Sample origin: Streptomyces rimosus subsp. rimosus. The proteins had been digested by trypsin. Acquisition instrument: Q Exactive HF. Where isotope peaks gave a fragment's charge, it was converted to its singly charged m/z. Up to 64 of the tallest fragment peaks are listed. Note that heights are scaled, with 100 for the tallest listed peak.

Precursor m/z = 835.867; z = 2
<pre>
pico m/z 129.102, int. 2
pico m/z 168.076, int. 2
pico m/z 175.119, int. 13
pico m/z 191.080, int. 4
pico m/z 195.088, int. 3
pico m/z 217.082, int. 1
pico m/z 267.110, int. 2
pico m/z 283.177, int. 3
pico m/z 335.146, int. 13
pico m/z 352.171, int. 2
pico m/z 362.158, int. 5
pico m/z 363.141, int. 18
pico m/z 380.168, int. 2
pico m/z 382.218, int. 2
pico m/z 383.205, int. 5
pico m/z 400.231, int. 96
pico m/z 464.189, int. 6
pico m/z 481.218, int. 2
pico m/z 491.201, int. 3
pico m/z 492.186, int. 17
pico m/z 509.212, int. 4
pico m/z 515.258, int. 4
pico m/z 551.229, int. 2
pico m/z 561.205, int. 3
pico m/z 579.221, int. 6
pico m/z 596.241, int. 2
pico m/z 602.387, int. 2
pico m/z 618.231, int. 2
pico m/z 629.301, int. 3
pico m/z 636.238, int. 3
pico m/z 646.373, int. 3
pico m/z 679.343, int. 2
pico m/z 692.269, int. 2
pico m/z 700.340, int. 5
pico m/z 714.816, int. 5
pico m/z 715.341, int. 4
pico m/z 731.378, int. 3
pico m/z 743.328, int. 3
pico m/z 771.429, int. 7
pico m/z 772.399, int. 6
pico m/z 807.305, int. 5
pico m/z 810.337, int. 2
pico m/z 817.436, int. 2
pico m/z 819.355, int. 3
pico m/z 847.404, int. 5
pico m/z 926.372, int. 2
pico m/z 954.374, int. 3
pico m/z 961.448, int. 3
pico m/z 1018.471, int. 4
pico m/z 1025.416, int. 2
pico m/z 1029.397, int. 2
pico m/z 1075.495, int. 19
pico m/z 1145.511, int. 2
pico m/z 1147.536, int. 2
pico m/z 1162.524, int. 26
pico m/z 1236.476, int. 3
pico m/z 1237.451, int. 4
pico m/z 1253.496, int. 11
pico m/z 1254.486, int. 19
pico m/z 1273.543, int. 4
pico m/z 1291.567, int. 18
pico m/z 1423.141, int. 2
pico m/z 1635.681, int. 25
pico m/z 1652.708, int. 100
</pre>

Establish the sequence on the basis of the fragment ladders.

The precursor ion (m/z 835.867, charge 2+) has a neutral mass of 1669.719 Da.

y series, read from the C-terminus, starting from water plus a proton (19.018):
y1 175.119: +156.101 = R
y3 400.231: +225.112 = a gap that fits P + Q (order open)
y4 515.258: +115.027 = D
y5 629.301: +114.043 = N
y6 700.340: +71.039 = A
y7 847.404: +147.064 = F
y8 961.448: +114.044 = N
y9 1018.471: +57.023 = G
y10 1075.495: +57.024 = G
y11 1162.524: +87.029 = S
y12 1291.567: +129.043 = E
Remainder from the last y ion to MH+: 379.16 = residues not identified by this step

b-ion series, N-terminus onward, starting at 1.007 (a proton):
b(n) 380.168: +379.161 = residues not identified by this step
b(n) 509.212: +129.044 = E
b(n) 596.241: +87.029 = S

What the steps support is [379.161 Da]ESGGNFAND[225.112 Da]R; they leave the rest open.

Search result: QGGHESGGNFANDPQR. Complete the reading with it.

QGGH accounts for the 379.161 gap (calc. 379.160).
PQ accounts for the 225.112 gap (calc. 225.111).
Calculated mass 1669.719 Da; observed 1669.719 Da.

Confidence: 99%
Assignments: y1 at 175.119; y3 at 400.231; y4 at 515.258; y5 at 629.301; y6 at 700.340; y7 at 847.404; y8 at 961.448; y9 at 1018.471; y10 at 1075.495; y11 at 1162.524; y12 at 1291.567; y13++ at 714.816; y14++ at 743.328; b4 at 380.168; b5 at 509.212; b6 at 596.241; y3-H2O at 382.218; y3-NH3 at 383.205; b2-H2O at 168.076; b4-H2O at 362.158; b4-NH3 at 363.141; b5-H2O at 491.201; b5-NH3 at 492.186; b6-NH3 at 579.221; b7-NH3 at 636.238; b8-H2O at 692.269; b9-NH3 at 807.305; b10-NH3 at 954.374; b11-NH3 at 1025.416; b13-H2O at 1253.496; b13-NH3 at 1254.486; a4 at 352.171; a5 at 481.218; internal GH at 195.088; internal ES at 217.082; internal HE at 267.110